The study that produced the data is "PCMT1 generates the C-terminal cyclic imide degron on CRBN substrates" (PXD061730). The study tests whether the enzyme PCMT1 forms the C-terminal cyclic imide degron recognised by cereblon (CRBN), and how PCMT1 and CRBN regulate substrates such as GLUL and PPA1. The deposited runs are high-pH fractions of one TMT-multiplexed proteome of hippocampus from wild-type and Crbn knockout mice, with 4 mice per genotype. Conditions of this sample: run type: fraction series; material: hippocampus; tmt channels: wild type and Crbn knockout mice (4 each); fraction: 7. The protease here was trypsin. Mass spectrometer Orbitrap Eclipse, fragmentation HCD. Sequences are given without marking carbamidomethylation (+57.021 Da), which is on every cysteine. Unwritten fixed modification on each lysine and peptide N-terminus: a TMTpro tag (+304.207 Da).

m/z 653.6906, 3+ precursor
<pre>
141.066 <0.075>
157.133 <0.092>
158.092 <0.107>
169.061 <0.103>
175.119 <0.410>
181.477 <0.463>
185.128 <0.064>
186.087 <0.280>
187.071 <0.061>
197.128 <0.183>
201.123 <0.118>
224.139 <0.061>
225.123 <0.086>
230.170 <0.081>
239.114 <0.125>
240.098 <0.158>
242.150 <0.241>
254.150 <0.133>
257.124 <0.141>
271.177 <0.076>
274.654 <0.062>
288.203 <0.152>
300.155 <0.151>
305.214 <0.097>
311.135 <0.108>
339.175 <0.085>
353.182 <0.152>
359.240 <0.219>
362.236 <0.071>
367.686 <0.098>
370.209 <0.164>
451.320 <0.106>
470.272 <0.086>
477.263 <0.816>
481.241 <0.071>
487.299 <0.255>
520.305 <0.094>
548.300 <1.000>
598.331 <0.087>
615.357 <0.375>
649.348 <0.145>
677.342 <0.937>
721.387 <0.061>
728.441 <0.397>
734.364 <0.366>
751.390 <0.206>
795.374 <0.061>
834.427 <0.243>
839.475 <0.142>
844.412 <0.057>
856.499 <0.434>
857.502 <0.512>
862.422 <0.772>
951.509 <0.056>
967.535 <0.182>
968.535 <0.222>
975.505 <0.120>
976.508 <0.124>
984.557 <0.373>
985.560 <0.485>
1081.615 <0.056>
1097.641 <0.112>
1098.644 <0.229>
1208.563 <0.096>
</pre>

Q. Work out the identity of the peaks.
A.
175.119: y1
288.203: y2
359.240: y3
487.299: y4
615.357: y5
728.441: y6
856.499: y7
984.557: y8
1097.641: y9
362.236: b1
477.263: b2
548.300: b3
677.342: b4
734.364: b5
862.422: b6
975.505: b7
158.092: y1-NH3
271.177: y2-NH3
470.272: y4-NH3
598.331: y5-NH3
839.475: y7-NH3
967.535: y8-NH3
844.412: b6-H2O
520.305: a3
649.348: a4
834.427: a6
157.133: int AL-CO
185.128: int AL
186.087: int GQ
187.071: int DA
242.150: int QL
257.124: int QQ
370.209: int QLQ
305.214: intact tag
968.535: y8-NH3 M+1
976.508: b7 M+1

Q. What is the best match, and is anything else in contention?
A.
  GDAEGQLQQLQQALR 0.99

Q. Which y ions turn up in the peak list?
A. y1, y2, y3, y4, y5, y6, y7, y8 and y9.

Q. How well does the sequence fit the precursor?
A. Error -0.3 ppm vs. calculated m/z 653.6908.

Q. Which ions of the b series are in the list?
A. b1, b2, b3, b4, b5, b6 and b7.

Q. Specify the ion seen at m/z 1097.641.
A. That's y9 at m/z 1097.641, in other words the last 9 residues (LQQLQQALR), charge 1+.